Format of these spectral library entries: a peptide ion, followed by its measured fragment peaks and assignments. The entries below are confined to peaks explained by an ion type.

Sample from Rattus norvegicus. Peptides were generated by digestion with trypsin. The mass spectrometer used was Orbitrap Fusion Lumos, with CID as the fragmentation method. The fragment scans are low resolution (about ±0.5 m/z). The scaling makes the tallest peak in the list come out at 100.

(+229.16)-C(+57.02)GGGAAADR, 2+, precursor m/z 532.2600
• 158.10 — 3 = y1-NH3+
• 175.15 — 23 = y1+
• 273.09 — 5 = y2-NH3+
• 344.18 — 4 = y3-NH3+
• 362.20 — 5 = a1+
• 390.21 — 13 = b1+
• 447.21 — 2 = b2+
• 504.19 — 3 = b3+
• 523.34 — 21 = parent-H2O++
• 560.30 — 2 = y6+
• 561.25 — 5 = b4+
• 617.25 — 3 = y7+
• 632.33 — 16 = b5+
• 674.29 — 20 = y8+
• 675.29 — 3 = y8+ iso1
• 703.35 — 22 = b6+
• 774.41 — 18 = b7+
• 889.42 — 100 = b8+
Chance of being right: 0.99

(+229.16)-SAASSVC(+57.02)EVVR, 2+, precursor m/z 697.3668
• 289.19 — 5 = a1+
• 317.17 — 16 = b1+
• 360.18 — 5 = a2+
• 373.24 — 17 = y3+
• 388.22 — 14 = b2+
• 459.26 — 21 = b3+
• 546.19 — 19 = b4+
• 633.36 — 17 = b5+
• 662.24 — 9 = y5+
• 688.38 — 100 = parent-H2O++
• 714.46 — 6 = b6-H2O+
• 732.33 — 32 = b6+
• 761.40 — 10 = y6+
• 848.45 — 12 = y7+
• 892.45 — 9 = b7+
• 935.48 — 33 = y8+
• 1006.46 — 34 = y9+
• 1021.49 — 54 = b8+
• 1077.54 — 30 = y10+
• 1120.54 — 26 = b9+
• 1219.63 — 41 = b10+
Chance of being right: 0.99

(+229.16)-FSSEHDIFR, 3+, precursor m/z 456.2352
• 175.12 — 5 = y1+
• 322.23 — 14 = y2+
• 344.31 — 84 = y5++
• 377.24 — 4 = b1+
• 378.35 — 1 = b1+ iso1
• 400.31 — 14 = b5-H2O++ or y6-NH3++
• 409.20 — 57 = b5++ or y6++
• 435.22 — 42 = y3+
• 450.32 — 47 = parent-H2O+++
• 464.23 — 6 = b2+
• 466.86 — 65 = b6++
• 495.84 — 3 = y8++
• 523.33 — 17 = b7++ or a3+
• 533.23 — 9 = b3-H2O+ or y4-NH3+
• 550.21 — 100 = y4+
• 662.29 — 6 = b4-H2O+
• 663.30 — 1 = b4-H2O+ iso1
• 680.32 — 89 = b4+
• 681.28 — 19 = b4+ iso1
• 687.32 — 17 = y5+
• 688.33 — 5 = y5+ iso1
Chance of being right: 0.99

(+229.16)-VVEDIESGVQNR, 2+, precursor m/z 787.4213
• 272.18 — 7 = y2-NH3+
• 301.22 — 11 = a1+
• 329.23 — 22 = b1+
• 428.27 — 13 = b2+
• 516.29 — 4 = y4+
• 557.32 — 23 = b3+
• 573.39 — 8 = y5+
• 654.42 — 4 = b4-H2O+
• 660.37 — 39 = y6+
• 672.40 — 100 = b4+
• 757.51 — 8 = a5+
• 778.66 — 73 = parent-H2O++
• 902.45 — 88 = y8+
• 903.42 — 7 = y8+ iso1
• 914.52 — 33 = b6+
• 1001.51 — 10 = b7+
• 1017.52 — 30 = y9+
• 1040.57 — 4 = b8-H2O+
• 1058.58 — 12 = b8+
• 1128.53 — 4 = y10-H2O+
• 1146.52 — 27 = y10+
• 1157.65 — 17 = b9+
• 1245.65 — 50 = y11+
• 1285.73 — 10 = b10+
• 1399.75 — 10 = b11+
Chance of being right: 0.99

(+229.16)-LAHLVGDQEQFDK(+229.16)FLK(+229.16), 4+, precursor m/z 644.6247
• 332.72 — 35 = b4++
• 343.18 — 16 = b1+
• 376.26 — 35 = y1+
• 414.29 — 15 = b2+
• 468.46 — 37 = b7++
• 489.32 — 21 = y2+
• 523.36 — 25 = a3+ or b8-H2O++
• 532.50 — 28 = b8++
• 551.26 — 37 = b3+
• 596.85 — 59 = b9++
• 628.63 — 81 = y6++
• 664.50 — 23 = b4+
• 692.57 — 42 = y7++
• 696.56 — 31 = b14+++
• 756.79 — 34 = y8++
• 763.44 — 12 = b5+
• 792.17 — 20 = b12++
• 878.54 — 14 = y10++
• 907.12 — 100 = y11++
• 956.45 — 30 = y12++
Chance of being right: 0.99